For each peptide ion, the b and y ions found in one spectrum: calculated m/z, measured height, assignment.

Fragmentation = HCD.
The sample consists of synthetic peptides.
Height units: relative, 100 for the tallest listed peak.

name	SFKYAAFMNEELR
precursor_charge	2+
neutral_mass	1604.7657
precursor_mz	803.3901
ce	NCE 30
175.119(11) "y1" / 235.108(6) "b2" / 288.203(12) "y2" / 363.203(14) "b3" / 417.246(5) "y3"
526.266(34) "b4" / 597.303(15) "b5" / 660.331(11) "y5" / 668.340(8) "b6" / 686.340(38) "y11^2"
759.874(3) "y12^2" / 791.372(25) "y6" / 815.409(4) "b7" / 938.440(44) "y7" / 1009.477(60) "y8"
1080.514(95) "y9" / 1243.578(100) "y10" / 1371.673(10) "y11"

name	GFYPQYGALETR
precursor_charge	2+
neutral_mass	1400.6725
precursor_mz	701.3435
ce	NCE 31
175.119(4) "y1" / 205.097(12) "b2" / 276.167(19) "y2" / 368.160(5) "b3" / 405.209(6) "y3"
469.241(2) "y8^2" / 517.767(86) "y9^2" / 589.330(6) "y5" / 599.299(14) "y10^2" / 646.352(40) "y6"
809.415(66) "y7" / 937.474(22) "y8" / 1034.526(100) "y9" / 1197.590(4) "y10"

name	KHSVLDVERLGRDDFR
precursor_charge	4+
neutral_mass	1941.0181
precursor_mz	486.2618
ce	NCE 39
175.119(32) "y1" / 266.161(5) "b2" / 322.187(100) "y2" / 345.521(6) "y8^3" / 421.558(35) "y10^3"
437.214(11) "y3" / 439.728(5) "y7^2" / 454.745(8) "b8^2" / 459.901(1) "y11^3" / 497.595(5) "y12^3"
517.778(3) "y8^2" / 530.618(9) "y13^3" / 559.629(35) "y14^3" / 605.315(5) "y15^3" / 631.834(5) "y10^2"
689.347(4) "y11^2" / 745.889(4) "y12^2" / 795.423(2) "y13^2" / 838.939(2) "y14^2"

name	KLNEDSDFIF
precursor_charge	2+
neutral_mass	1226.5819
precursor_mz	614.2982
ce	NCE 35
166.086(100) "y1" / 242.186(3) "b2" / 279.170(16) "y2" / 300.653(1) "b5^2" / 356.229(5) "b3"
485.272(7) "b4" / 600.299(12) "b5" / 687.331(8) "b6" / 802.358(97) "b7" / 949.426(83) "b8"
1062.510(12) "b9"

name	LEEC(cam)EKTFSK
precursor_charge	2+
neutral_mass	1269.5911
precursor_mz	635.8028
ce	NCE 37
147.113(45) "y1" / 234.145(66) "y2" / 243.134(100) "b2" / 372.177(14) "b3" / 381.213(33) "y3"
450.218(20) "y7^2" / 482.261(62) "y4" / 514.740(12) "y8^2" / 532.207(4) "b4" / 579.261(12) "y9^2"
610.356(40) "y5" / 661.250(3) "b5" / 739.398(31) "y6" / 789.345(3) "b6" / 890.392(7) "b7"
899.429(46) "y7" / 1028.472(50) "y8" / 1037.461(1) "b8" / 1157.514(19) "y9"

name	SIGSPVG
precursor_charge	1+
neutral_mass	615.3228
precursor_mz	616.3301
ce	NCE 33
175.108(4) "y2" / 201.123(16) "b2" / 258.145(11) "b3" / 272.160(100) "y3" / 345.177(4) "b4"
359.193(6) "y4" / 416.214(2) "y5" / 442.230(3) "b5" / 541.298(1) "b6"

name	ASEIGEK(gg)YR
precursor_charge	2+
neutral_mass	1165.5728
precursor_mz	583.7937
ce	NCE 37
159.076(9) "b2" / 175.119(10) "y1" / 288.119(8) "b3" / 338.182(7) "y2" / 355.185(2) "y4^2"
440.238(2) "y6^2" / 580.320(15) "y3" / 709.363(14) "y4" / 766.384(100) "y5" / 879.468(32) "y6"
1008.511(11) "y7" / 1095.543(2) "y8"

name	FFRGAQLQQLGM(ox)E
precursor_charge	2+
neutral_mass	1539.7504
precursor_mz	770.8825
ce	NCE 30
148.060(9) "y1" / 295.096(97) "y2" / 352.117(88) "y3" / 354.185(3) "b6^2" / 410.727(8) "b7^2"
451.245(22) "b3" / 465.201(46) "y4" / 474.756(31) "b8^2" / 508.267(6) "b4" / 538.785(44) "b9^2"
579.304(22) "b5" / 593.260(18) "y5" / 595.327(13) "b10^2" / 623.838(14) "b11^2" / 697.356(2) "b12^2"
707.362(56) "b6" / 721.319(8) "y6" / 820.446(66) "b7" / 834.403(4) "y7" / 948.505(100) "b8"
1076.564(97) "b9" / 1189.648(88) "b10" / 1246.669(52) "b11"

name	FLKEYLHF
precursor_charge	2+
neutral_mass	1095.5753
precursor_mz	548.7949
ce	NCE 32
166.086(7) "y1" / 261.160(19) "b2" / 303.145(75) "y2" / 389.255(3) "b3" / 416.229(15) "y3"
418.719(45) "y6^2" / 466.255(14) "b7^2" / 475.261(38) "y7^2" / 518.297(9) "b4" / 579.293(20) "y4"
681.361(11) "b5" / 708.335(50) "y5" / 794.445(24) "b6" / 836.430(100) "y6" / 931.504(6) "b7"
949.514(17) "y7"

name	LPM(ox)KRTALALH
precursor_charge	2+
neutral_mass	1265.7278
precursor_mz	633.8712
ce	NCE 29
156.077(100) "y1" / 269.161(16) "y2" / 340.198(7) "y3" / 499.794(11) "b9^2" / 528.803(2) "y9^2"
556.336(16) "b10^2" / 577.329(21) "y10^2" / 625.367(14) "y6" / 927.544(4) "b8" / 998.582(14) "b9"
1111.666(43) "b10"

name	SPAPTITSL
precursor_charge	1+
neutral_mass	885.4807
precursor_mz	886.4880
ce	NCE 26
185.092(3) "b2" / 219.134(2) "y2" / 256.129(5) "b3" / 353.182(4) "b4" / 433.266(2) "y4"
454.230(19) "b5" / 567.314(48) "b6" / 631.366(100) "y6" / 668.361(29) "b7" / 702.403(17) "y7"
755.393(14) "b8" / 799.456(4) "y8"

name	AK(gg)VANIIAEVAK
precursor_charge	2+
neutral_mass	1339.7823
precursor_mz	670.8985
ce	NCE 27
147.113(6) "y1" / 218.150(10) "y2" / 314.182(31) "b2" / 317.218(7) "y3" / 413.251(30) "b3"
446.261(6) "y4" / 484.288(8) "b4" / 512.793(2) "b9^2" / 517.298(13) "y5" / 598.331(4) "b5"
630.382(18) "y6" / 635.380(14) "y11^2" / 711.415(11) "b6" / 743.466(9) "y7" / 824.499(6) "b7"
857.509(21) "y8" / 895.536(3) "b8" / 928.546(67) "y9" / 1024.579(6) "b9" / 1027.615(100) "y10"
1123.647(5) "b10" / 1194.684(3) "b11"

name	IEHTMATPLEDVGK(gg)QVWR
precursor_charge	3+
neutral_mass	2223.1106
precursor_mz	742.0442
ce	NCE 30
175.119(16) "y1" / 243.134(4) "b2" / 361.198(27) "y2" / 380.193(16) "b3" / 392.687(3) "b7^2"
415.735(13) "y5^2" / 441.213(13) "b8^2" / 444.246(13) "y6^2" / 460.267(16) "y3" / 481.241(9) "b4"
493.780(13) "y7^2" / 497.755(3) "b9^2" / 551.294(5) "y8^2" / 562.276(3) "b10^2" / 588.325(29) "y4"
612.281(9) "b5" / 615.815(4) "y9^2" / 619.790(4) "b11^2" / 683.318(17) "b6" / 720.883(29) "y11^2"
771.407(5) "y12^2" / 784.366(45) "b7" / 806.926(2) "y13^2" / 830.463(19) "y5" / 872.446(3) "y14^2"
881.419(4) "b8" / 887.485(100) "y6" / 922.970(3) "y15^2" / 986.553(23) "y7" / 991.499(4) "y16^2"
994.503(10) "b9" / 1101.580(31) "y8" / 1123.545(5) "b10" / 1230.623(25) "y9" / 1238.572(16) "b11"
1343.707(5) "y10" / 1440.759(5) "y11"

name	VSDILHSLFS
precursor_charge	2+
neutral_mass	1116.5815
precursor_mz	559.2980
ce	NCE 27
106.050(17) "y1" / 187.108(34) "b2" / 253.118(73) "y2" / 302.135(12) "b3" / 376.701(3) "b7^2"
415.219(4) "b4" / 433.243(10) "b8^2" / 506.777(5) "b9^2" / 528.303(3) "b5" / 590.293(13) "y5"
665.362(8) "b6" / 703.377(17) "y6" / 752.394(24) "b7" / 816.461(10) "y7" / 865.478(100) "b8"
931.488(61) "y8" / 1012.546(21) "b9" / 1018.520(83) "y9"